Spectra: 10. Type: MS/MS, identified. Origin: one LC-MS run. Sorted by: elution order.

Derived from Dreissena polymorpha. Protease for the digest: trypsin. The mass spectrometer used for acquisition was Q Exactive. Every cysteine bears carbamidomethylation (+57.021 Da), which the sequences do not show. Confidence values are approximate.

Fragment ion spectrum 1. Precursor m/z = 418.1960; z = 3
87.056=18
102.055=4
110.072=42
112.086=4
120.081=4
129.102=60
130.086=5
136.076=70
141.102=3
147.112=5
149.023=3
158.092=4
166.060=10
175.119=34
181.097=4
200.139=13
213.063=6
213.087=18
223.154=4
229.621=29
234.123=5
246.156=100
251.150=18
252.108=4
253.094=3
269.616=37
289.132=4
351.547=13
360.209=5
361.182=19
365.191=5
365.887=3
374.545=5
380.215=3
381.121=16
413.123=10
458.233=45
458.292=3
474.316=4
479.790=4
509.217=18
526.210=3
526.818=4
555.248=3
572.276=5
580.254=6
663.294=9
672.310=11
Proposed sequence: KCGYATNPDAR
Certainty: high, 99%
Could also be: -
Peaks accounted for:
246.156 → y2
136.076 → imm Y
458.233 → y4
175.119 → y1
229.621 → y4(2+)
361.182 → y3
509.217 → b4
87.056 → imm N
213.087 → int. PD
381.121 → int. CGY
663.294 → b6-H2O
580.254 → b5
572.276 → y5
112.086 → imm R-NH3
158.092 → y1-NH3
181.097 → y3(2+)
289.132 → b2
555.248 → y5-NH3

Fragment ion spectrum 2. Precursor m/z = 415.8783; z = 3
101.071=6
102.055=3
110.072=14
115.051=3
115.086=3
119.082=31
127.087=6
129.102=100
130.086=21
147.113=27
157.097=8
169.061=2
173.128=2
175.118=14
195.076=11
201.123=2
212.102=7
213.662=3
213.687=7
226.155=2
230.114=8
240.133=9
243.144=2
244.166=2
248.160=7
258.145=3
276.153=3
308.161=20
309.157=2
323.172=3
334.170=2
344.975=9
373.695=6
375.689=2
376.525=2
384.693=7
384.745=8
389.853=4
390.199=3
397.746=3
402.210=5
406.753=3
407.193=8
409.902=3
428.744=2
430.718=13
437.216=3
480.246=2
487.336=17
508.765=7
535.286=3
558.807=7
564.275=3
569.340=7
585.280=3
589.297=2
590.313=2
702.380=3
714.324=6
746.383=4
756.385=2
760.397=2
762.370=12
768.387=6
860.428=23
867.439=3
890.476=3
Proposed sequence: TQGVGGPNKMEK
Certainty: high, 99%
Could also be: -
Peaks accounted for:
129.102 → y1-H2O
147.113 → y1
860.428 → y8
130.086 → y1-NH3
430.718 → y8(2+)
230.114 → b2
407.193 → y3
212.102 → b2-H2O
508.765 → y10(2+)
101.071 → imm Q
373.695 → y6(2+)
402.210 → y7(2+)
746.383 → y6
258.145 → y2-H2O
564.275 → y11-NH3(2+)
276.153 → y2
102.055 → imm E
535.286 → y4
480.246 → y9(2+)

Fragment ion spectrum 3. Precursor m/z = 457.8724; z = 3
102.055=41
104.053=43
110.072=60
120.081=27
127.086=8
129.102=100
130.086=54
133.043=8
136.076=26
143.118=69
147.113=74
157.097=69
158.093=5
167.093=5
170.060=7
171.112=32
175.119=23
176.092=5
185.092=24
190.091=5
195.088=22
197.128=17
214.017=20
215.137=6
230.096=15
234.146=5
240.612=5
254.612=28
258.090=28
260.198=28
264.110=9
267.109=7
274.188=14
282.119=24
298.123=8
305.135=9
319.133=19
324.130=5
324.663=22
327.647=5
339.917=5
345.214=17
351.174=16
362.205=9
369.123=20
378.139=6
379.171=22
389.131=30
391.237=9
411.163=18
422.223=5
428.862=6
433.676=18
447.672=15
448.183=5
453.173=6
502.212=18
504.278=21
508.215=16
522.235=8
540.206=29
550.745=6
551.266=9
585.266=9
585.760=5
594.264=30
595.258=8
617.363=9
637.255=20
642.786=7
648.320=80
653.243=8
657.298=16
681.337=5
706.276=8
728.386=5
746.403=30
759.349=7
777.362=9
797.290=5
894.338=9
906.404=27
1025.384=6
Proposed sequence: SPSGHEEPCMLK
Certainty: high, 99%
Could also be: -
Peaks accounted for:
129.102 → y1-H2O
648.320 → y5
147.113 → y1
157.097 → a2
110.072 → imm H
130.086 → y1-NH3
104.053 → imm M
102.055 → imm E
594.264 → y10(2+)
389.131 → int. PCM
260.198 → y2
906.404 → y7
185.092 → b2
282.119 → int. SGH
379.171 → int. PSGH
324.663 → y5(2+)
637.255 → int. PSGHEE
411.163 → int. SGHE
502.212 → int. PCML
508.215 → int. PSGHE
264.110 → int. SGH-H2O
777.362 → y6
391.237 → y3
551.266 → y4
133.043 → imm C(cam)
522.235 → y8(2+)
298.123 → b6(2+)
706.276 → b7-H2O
642.786 → y11(2+)
759.349 → y6-H2O
428.862 → y11(3+)
550.745 → y9(2+)
453.173 → int. GHEE
324.130 → int. GHE
Likely interfering peptide: AVELAANTK [z=2] - b2 171.112, y3 362.205, y5 504.278, y6 617.363, y7 746.403

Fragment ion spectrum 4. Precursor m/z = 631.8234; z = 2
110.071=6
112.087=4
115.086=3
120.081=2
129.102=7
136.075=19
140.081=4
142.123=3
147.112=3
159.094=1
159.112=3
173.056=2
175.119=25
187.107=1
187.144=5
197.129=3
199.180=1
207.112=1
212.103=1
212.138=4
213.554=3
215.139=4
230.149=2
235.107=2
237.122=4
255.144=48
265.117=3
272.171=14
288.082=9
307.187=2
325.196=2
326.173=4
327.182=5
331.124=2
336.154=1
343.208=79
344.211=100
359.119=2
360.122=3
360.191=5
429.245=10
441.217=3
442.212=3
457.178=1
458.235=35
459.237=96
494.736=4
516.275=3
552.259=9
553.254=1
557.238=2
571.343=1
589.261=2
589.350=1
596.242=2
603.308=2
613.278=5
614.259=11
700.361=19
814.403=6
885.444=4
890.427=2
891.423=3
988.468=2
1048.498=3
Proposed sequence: ITYANPSSPNAK
Certainty: fairly high, 90%
Could also be: -
Peaks accounted for:
700.361 → y7
136.075 → imm Y
429.245 → y4
129.102 → y1-H2O
814.403 → y8
187.144 → a2
360.191 → b3-H2O
885.444 → y9
215.139 → b2
1048.498 → y10
516.275 → y5
147.112 → y1
197.129 → b2-H2O
603.308 → y6

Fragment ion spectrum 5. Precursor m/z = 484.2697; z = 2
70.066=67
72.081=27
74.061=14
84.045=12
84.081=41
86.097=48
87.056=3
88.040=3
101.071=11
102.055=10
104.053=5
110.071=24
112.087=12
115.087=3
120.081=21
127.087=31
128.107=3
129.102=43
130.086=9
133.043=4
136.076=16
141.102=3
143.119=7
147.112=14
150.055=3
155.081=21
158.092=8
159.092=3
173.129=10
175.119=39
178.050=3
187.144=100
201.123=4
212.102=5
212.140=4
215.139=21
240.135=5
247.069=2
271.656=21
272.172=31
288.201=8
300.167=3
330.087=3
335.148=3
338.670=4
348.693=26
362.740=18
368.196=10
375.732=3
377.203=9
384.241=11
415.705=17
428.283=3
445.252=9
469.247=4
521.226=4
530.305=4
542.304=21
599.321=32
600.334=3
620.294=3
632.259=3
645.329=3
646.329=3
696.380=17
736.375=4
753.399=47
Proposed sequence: TLGPGPGVNR
Certainty: high, 99%
Could also be: -
Peaks accounted for:
187.144 → a2
70.066 → imm P
86.097 → imm L/I
753.399 → y8
175.119 → y1
599.321 → y6
127.087 → int. GP-CO
72.081 → imm V
348.693 → y7(2+)
215.139 → b2
542.304 → y5
155.081 → int. GP
271.656 → y5(2+)
696.380 → y7
74.061 → a1
112.087 → imm R-NH3
368.196 → int. PGVN
377.203 → y8(2+)
445.252 → y4
158.092 → y1-NH3
212.102 → int. GPG
736.375 → y8-NH3
87.056 → imm N
300.167 → y6(2+)

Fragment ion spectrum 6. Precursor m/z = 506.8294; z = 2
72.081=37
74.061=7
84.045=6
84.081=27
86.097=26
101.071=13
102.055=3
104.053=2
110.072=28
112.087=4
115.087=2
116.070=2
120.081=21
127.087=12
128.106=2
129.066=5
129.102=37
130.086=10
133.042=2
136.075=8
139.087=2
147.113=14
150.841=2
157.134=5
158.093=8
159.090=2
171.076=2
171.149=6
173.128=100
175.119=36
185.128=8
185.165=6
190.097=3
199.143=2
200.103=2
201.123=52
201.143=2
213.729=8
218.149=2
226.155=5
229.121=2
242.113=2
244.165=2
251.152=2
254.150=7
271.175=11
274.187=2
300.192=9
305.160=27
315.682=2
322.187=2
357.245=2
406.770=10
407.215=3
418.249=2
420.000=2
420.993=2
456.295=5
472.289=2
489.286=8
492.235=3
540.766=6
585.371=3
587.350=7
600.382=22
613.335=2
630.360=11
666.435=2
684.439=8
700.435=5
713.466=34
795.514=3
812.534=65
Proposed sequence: TVVLSRPLK
Certainty: high, 98%
Could also be: -
Peaks accounted for:
173.128 → a2
812.534 → y7
201.123 → b2
129.102 → y1-H2O
72.081 → imm V
713.466 → y6
84.081 → imm K-NH3
86.097 → imm L/I
600.382 → y5
147.113 → y1
406.770 → y7(2+)
130.086 → y1-NH3
300.192 → b3
74.061 → a1
171.149 → int. VV-CO
456.295 → int. VLSR
112.087 → imm R-NH3
795.514 → y7-NH3
357.245 → y3
199.143 → int. VV

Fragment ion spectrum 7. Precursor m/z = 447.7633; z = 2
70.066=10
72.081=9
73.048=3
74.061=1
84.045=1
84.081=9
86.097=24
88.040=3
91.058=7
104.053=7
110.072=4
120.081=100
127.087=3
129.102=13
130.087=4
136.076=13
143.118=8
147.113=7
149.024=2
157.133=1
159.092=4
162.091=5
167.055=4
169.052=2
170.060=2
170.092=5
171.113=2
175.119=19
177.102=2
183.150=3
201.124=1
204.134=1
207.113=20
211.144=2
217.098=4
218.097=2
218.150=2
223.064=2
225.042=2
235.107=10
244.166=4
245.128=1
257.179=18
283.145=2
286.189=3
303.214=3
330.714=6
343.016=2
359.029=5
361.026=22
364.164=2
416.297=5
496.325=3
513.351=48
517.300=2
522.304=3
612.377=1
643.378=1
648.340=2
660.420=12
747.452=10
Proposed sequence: FSFPIKR
Certainty: high, 99%
Could also be: -
Peaks accounted for:
120.081 → imm F
513.351 → y4
86.097 → imm L/I
207.113 → a2
175.119 → y1
257.179 → y4(2+)
660.420 → y5
747.452 → y6
70.066 → imm P
235.107 → b2
84.081 → imm K-NH3
330.714 → y5(2+)
416.297 → y3
217.098 → b2-H2O
183.150 → int. PI-CO
496.325 → y4-NH3
286.189 → y2-NH3
303.214 → y2
211.144 → int. PI
364.164 → b3-H2O
245.128 → int. FP

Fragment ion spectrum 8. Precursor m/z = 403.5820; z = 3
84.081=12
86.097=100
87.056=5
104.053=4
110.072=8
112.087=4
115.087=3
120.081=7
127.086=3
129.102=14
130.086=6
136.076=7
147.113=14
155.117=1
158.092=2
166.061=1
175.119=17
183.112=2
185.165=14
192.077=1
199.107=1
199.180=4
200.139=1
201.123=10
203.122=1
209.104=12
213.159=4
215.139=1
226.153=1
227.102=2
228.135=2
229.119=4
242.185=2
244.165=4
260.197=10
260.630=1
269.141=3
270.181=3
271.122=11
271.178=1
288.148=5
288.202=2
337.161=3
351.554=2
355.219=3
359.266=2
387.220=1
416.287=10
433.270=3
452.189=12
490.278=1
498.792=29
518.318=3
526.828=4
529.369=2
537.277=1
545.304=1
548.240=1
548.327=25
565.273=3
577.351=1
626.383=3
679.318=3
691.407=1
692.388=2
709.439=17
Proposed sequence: IVMRPPQVLR
Certainty: high, 99%
Could also be: -
Peaks accounted for:
86.097 → imm L/I
498.792 → y8(2+)
548.327 → y9(2+)
175.119 → y1
709.439 → y6
185.165 → a2
288.148 → int. MR
213.159 → b2
112.087 → imm R-NH3
104.053 → imm M
355.219 → y6(2+)
433.270 → y7(2+)
228.135 → int. QV
288.202 → y2
158.092 → y1-NH3
271.178 → y2-NH3
490.278 → y8-NH3(2+)
200.139 → int. QV-CO
387.220 → int. VMR
Likely interfering peptide: AHQDLNLGVLK [z=3] - y1 147.113, b2 209.104, y2 260.197, b3 337.161, y3 359.266, y4 416.287, b4 452.189, y5 529.369, b5 565.273, b6 679.318

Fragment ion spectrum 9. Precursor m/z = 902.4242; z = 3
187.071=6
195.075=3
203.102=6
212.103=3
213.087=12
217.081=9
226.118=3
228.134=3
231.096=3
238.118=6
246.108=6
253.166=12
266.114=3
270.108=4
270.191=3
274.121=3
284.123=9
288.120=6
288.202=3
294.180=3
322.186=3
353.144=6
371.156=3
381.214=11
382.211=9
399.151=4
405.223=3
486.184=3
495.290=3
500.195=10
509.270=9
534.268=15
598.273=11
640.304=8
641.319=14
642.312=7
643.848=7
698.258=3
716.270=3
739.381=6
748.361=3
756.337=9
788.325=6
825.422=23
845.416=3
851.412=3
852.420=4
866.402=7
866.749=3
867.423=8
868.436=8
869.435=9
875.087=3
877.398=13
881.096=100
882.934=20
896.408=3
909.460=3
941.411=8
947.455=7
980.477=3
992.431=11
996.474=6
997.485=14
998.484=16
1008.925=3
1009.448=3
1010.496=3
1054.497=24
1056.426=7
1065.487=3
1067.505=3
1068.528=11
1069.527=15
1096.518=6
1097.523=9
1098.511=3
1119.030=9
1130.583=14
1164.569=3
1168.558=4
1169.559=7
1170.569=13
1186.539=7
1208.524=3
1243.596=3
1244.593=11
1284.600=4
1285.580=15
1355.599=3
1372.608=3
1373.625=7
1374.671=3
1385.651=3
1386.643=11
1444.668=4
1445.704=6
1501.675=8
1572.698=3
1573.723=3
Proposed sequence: LRELLTTMGDRFTDDEVDEM[Oxidation]FR
Certainty: fairly high, 90%
Could also be: -
Peaks accounted for:
881.096 → prec-CH4SO(3+)
1054.497 → b18(2+)
825.422 → b14(2+)
882.934 → b15(2+)
534.268 → y4-CH4SO
1130.583 → b10
253.166 → b2-NH3
992.431 → y8-CH4SO
598.273 → y4
382.211 → b3-NH3
1119.030 → b19(2+)
941.411 → y7
1056.426 → y8
947.455 → b16(2+)
643.848 → b11(2+)
896.408 → prec-H2O(3+)
322.186 → y2
748.361 → y6-CH4SO
405.223 → y3-CH4SO
495.290 → b4-NH3
270.191 → b2

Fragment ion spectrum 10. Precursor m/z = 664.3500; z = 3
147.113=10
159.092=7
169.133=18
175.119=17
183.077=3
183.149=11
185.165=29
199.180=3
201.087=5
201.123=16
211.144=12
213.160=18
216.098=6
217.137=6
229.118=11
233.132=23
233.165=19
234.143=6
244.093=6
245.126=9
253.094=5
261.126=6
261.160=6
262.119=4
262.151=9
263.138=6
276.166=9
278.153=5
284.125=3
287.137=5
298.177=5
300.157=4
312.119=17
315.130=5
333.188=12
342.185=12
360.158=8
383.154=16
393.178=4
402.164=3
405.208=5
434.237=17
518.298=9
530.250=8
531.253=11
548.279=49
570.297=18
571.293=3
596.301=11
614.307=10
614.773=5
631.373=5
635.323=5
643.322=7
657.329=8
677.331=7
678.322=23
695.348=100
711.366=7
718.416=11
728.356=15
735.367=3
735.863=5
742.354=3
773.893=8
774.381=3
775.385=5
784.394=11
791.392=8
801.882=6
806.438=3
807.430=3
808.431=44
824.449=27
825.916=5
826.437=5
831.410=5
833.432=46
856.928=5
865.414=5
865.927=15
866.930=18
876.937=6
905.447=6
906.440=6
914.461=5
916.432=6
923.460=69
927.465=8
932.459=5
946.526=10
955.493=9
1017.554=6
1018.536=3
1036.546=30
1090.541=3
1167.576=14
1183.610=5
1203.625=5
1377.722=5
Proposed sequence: VLADQSPLMLDIFNTASR
Certainty: high, 99%
Could also be: -
Peaks accounted for:
695.348 → y6
923.460 → y8
548.279 → y5
808.431 → y7
1036.546 → y9
185.165 → a2
824.449 → b8
678.322 → y6-NH3
233.165 → int. IF-CO
570.297 → int. PLMLD
213.160 → b2
434.237 → y4
175.119 → y1
201.123 → int. LD-CO
1167.576 → y10
333.188 → y3
211.144 → int. PL
342.185 → int. PLM
229.118 → int. LD
596.301 → b6-H2O
531.253 → y5-NH3
183.149 → int. PL-CO
262.151 → y2
245.126 → y2-NH3
955.493 → b9
360.158 → int. MLD
677.331 → y6-H2O
711.366 → b7
216.098 → int. QS
244.093 → int. DQ
906.440 → y8-NH3
261.160 → int. IF
905.447 → y8-H2O
1377.722 → y12
315.130 → int. ADQ
298.177 → int. SPL
1183.610 → b11
287.137 → int. NTA
262.119 → int. FN
300.157 → int. LAD
1018.536 → y9-H2O
806.438 → b8-H2O
807.430 → b8-NH3
402.164 → int. ADQS